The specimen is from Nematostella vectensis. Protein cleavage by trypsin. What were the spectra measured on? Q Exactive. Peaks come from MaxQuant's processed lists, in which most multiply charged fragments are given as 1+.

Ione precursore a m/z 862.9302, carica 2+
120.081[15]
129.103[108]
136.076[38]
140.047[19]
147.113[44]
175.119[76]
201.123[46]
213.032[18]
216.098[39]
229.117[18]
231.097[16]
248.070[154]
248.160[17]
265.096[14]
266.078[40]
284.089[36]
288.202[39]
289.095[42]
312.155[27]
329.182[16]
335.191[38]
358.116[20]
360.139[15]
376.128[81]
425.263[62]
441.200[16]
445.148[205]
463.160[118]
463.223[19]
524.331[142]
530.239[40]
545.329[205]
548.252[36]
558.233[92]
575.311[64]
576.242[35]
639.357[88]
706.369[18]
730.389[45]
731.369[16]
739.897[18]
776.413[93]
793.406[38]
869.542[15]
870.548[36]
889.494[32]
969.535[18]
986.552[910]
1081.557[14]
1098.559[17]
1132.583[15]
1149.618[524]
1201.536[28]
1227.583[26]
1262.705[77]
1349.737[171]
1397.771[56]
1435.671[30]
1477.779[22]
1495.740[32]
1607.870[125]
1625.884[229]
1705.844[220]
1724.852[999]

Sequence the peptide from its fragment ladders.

Precursor record: m/z 862.9302 | charge 2+ | neutral mass 1723.846 Da.

The y-ion series, read from the C-terminus, with a start of 19.018 (water plus a proton):
y1 175.119: +156.101 = R
y2 288.202: +113.083 = L/I
y3 425.263: +137.061 = H
y4 524.331: +99.068 = V
y5 639.357: +115.026 = D
y6 776.413: +137.056 = H
y7 889.494: +113.081 = L/I
y8 986.552: +97.058 = P
y9 1149.618: +163.066 = Y
y10 1262.705: +113.087 = L/I
y11 1349.737: +87.032 = S
y12 1477.779: +128.042 = Q
From the last y ion up to MH+: 247.07 = possibly C(+57.02) + S (order not shown)

b series read N-terminus first; origin at a proton (1.007):
b2 248.070: +247.063 = possibly C(+57.02) + S (order not shown)
b3 376.128: +128.058 = Q
b4 463.160: +87.032 = S
b5 576.242: +113.082 = L/I
b? 1201.536: +625.294 = a gap of unknown composition

That gives {247.063}QSLYPLHDVHLR; these steps do not settle the rest. Read L as L or I.

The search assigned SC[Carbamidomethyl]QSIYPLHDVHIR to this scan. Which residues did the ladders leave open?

247.063: SC[Carbamidomethyl], 247.063 by calculation
Total: 1723.846 Da calculated, 1723.846 Da from the precursor.

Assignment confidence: almost certain, 99%
Labelled peaks: imm Y (136.076), y1 (175.119), internal SI (201.123), internal QS (216.098), b2 (248.070), y2 (288.202), internal C[Carbamidomethyl]Q (289.095), internal QSI (329.182), b3-H2O (358.116), b3 (376.128), y3 (425.263), b4-H2O (445.148), b4 (463.160), y4 (524.331), a5 (548.252), b5-H2O (558.233), y9 2+ (575.311), b5 (576.242), y5 (639.357), y12-H2O 2+ (730.389), y6 (776.413), y7 (889.494), y8-NH3 (969.535), y8 (986.552), y9-NH3 (1132.583), y9 (1149.618), b10 (1201.536), y10 (1262.705), y11 (1349.737), y12 (1477.779), parent (1724.852)